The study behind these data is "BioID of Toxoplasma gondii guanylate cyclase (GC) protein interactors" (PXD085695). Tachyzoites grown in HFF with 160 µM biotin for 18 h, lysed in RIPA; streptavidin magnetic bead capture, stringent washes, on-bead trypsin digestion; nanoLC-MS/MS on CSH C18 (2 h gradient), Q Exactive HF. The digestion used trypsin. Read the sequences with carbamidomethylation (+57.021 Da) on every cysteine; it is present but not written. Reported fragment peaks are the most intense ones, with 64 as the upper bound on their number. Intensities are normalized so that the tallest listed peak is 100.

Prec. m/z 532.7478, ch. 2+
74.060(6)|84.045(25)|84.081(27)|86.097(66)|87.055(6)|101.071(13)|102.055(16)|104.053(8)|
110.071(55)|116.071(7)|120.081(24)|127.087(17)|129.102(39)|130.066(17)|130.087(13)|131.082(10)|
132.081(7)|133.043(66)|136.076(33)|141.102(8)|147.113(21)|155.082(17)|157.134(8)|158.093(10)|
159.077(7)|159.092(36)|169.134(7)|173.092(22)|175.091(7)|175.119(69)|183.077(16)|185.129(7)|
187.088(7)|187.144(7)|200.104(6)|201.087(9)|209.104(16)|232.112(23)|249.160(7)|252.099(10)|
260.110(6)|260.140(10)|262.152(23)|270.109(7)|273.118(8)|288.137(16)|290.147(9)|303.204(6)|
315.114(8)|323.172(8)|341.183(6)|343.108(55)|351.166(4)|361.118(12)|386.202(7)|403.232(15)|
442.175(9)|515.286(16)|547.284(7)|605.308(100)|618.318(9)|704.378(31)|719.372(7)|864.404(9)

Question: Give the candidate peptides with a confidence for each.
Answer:
  EACVAMLDR (99%)

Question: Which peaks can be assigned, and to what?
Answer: 84.045 (E-H2O immonium), 86.097 (L/I immonium), 102.055 (a1), 104.053 (M immonium), 133.043 (C(cam) immonium), 158.093 (y1-NH3), 173.092 (a2), 175.119 (y1), 183.077 (b2-H2O), 201.087 (b2), 273.118 (y2-NH3), 290.147 (y2), 343.108 (b3-H2O), 361.118 (b3), 386.202 (y3-NH3), 403.232 (y3), 442.175 (b4-H2O), 605.308 (y5), 704.378 (y6), 864.404 (y7)